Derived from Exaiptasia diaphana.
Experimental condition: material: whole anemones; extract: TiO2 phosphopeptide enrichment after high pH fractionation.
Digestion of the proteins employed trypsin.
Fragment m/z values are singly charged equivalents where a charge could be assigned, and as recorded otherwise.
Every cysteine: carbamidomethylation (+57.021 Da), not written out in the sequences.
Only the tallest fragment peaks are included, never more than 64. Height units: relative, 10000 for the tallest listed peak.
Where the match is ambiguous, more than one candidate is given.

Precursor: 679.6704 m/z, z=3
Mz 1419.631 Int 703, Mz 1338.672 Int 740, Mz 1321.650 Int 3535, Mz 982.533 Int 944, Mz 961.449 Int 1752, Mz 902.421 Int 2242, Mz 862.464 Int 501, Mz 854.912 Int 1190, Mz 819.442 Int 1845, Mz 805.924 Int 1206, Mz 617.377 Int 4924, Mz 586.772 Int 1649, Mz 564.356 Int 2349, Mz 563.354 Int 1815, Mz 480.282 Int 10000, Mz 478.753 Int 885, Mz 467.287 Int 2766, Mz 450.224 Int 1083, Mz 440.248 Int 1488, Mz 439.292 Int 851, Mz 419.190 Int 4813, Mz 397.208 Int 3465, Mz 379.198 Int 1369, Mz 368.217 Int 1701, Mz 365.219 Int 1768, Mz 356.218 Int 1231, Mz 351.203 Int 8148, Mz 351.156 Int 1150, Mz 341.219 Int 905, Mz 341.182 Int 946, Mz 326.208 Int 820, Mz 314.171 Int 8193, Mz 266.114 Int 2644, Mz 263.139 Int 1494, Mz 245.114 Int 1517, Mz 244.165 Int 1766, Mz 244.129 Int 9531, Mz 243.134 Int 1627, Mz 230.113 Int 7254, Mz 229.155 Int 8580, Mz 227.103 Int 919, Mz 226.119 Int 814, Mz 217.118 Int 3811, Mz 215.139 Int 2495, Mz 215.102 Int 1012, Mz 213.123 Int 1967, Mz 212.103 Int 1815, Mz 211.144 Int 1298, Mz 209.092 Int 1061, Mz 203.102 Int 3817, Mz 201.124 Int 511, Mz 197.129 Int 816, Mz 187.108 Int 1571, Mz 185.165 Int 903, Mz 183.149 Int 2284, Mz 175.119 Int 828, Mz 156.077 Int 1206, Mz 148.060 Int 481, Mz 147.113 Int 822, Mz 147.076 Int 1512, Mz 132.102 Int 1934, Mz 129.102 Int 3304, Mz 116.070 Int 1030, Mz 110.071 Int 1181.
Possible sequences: {"VDITQRTS[Phospho]VHSDPVFVR at M+1": "60%", "VDIT[Phospho]QRTSVHSDPVFVR at M+1": "15%", "VDITQRT[Phospho]SVHSDPVFVR at M+1": "15%"}
The doubt is over which residue is modified.
Neutral mass: 2035.989 Da (M+1 peak)
Annotated peaks, taking the likeliest candidate: H immonium = 110.071 | y(1)+ = 175.119 | a(2)+ = 187.108 | b(2)+ = 215.102 | y(8)++ = 478.753 | y(5)+ = 617.377 | y(14)-H3PO4++ = 805.924 | y(7)+ = 819.442 | y(14)++ = 854.912 | y(15)-H3PO4++ = 862.464 | b(9)-H3PO4+ = 982.533 | b(12)-H3PO4+ = 1321.650 | b(12)+ = 1419.631